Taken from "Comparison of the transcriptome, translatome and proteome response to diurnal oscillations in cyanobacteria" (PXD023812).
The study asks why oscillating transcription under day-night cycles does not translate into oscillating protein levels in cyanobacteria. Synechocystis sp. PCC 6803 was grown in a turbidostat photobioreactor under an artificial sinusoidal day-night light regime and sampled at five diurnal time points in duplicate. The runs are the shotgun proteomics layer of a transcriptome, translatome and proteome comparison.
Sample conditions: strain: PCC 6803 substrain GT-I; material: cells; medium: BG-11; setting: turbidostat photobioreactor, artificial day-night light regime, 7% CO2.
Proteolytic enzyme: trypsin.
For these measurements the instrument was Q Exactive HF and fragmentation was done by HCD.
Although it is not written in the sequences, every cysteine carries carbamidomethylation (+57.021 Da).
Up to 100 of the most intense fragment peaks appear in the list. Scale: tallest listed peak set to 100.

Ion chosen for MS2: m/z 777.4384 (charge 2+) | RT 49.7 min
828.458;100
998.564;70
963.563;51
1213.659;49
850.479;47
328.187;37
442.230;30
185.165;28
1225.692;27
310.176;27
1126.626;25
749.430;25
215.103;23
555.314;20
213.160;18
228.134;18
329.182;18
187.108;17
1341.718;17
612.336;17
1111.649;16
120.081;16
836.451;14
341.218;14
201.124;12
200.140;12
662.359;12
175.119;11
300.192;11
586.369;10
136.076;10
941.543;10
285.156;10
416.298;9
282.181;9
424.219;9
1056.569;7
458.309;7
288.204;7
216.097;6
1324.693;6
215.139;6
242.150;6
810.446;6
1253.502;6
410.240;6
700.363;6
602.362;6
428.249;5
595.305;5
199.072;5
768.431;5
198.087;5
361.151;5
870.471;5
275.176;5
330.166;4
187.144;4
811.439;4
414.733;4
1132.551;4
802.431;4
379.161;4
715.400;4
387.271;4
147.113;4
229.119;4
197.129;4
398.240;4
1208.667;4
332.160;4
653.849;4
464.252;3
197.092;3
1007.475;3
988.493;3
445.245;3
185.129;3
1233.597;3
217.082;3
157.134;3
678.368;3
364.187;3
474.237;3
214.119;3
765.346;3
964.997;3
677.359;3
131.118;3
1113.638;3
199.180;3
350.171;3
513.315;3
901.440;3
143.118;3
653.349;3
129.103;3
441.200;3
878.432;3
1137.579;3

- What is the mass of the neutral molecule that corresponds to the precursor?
  Neutral mass: 1552.862 Da; formula: (m/z − 1.00728) × 2.

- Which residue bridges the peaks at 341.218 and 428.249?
  The distance between the peaks is 87.031, which fits the residue mass of serine (S), 87.032.

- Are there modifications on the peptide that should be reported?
  No, nothing to report.

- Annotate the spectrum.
  y1 (175.119), y2 (288.204), y3 (387.271), y4 (458.309), y5 (586.369), y6 (749.430), y7 (850.479), y8 (963.563), y9 (1126.626), y10 (1213.659), y11 (1341.718), b2 (213.160), b3 (341.218), b4 (428.249), y11-NH3 (1324.693), y11-H2O++ (662.359), b4-H2O (410.240), a2 (185.165), p-H2O++ (768.431), int LQS (329.182), int QSY-H2O (361.151), int SYL (364.187), int QSY (379.161), immonium Y (136.076)

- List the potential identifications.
  VLQSYLTYQAVLR (very high)

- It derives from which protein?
  RuBisCO chaperone RbcX (rbcX, Q55670), residues 15 to 27.

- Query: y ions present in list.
  y1, y2, y3, y4, y5, y6, y7, y8, y9, y10 and y11.

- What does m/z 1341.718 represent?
  m/z 1341.718 is identified as y11, representing the last 11 residues (QSYLTYQAVLR), charge 1+.